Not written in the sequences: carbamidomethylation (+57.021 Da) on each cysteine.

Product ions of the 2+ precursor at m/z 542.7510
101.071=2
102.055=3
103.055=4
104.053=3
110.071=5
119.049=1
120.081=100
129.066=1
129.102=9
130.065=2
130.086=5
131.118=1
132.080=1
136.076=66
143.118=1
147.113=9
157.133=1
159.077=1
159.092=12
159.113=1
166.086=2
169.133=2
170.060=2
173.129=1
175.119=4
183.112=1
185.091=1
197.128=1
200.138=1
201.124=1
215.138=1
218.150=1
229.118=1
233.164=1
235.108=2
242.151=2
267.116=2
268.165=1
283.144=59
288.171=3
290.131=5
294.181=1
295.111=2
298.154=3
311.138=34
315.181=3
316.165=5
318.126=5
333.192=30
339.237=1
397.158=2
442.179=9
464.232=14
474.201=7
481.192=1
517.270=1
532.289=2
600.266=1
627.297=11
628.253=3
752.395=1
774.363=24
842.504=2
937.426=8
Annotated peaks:
| m/z | ion |
|---|---|
| 147.11 | y1 +K |
| 333.19 | y2 +W |
| 464.23 | y3 +M |
| 627.30 | y4 +Y |
| 774.36 | y5 +F |
| 937.43 | y6 +Y |
| 311.14 | b2 +FY |
| 129.10 | y1-H2O |
| 130.09 | y1-NH3 |
| 315.18 | y2-H2O |
| 316.17 | y2-NH3 |
| 283.14 | a2 |
| 267.12 | int(YM-CO) |
| 290.13 | int(MW-CO) |
| 295.11 | int(YM) |
| 318.13 | int(MW) |
| 442.18 | int(FYM) |
| 474.20 | int(YFY) |
| 481.19 | int(YMW) |
| 628.25 | int(FYMW) |
| 104.05 | imm. M |
| 120.08 | imm. F |
| 136.08 | imm. Y |
| 159.09 | imm. W |
Peptide matches:
1) FYFYMWK	99%
Mods: none
Calculated mass: 1083.4888 Da
Precursor mass error: -1.3 ppm
Explained intensity: 86%
Bonds covered: 6 of 6
Measured neutral mass: 1083.487 Da

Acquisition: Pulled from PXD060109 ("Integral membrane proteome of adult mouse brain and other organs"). In terms of species, the sample is from Mus musculus. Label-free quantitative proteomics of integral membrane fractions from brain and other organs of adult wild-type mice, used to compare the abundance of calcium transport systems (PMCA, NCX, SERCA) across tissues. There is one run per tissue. The digestion used trypsin.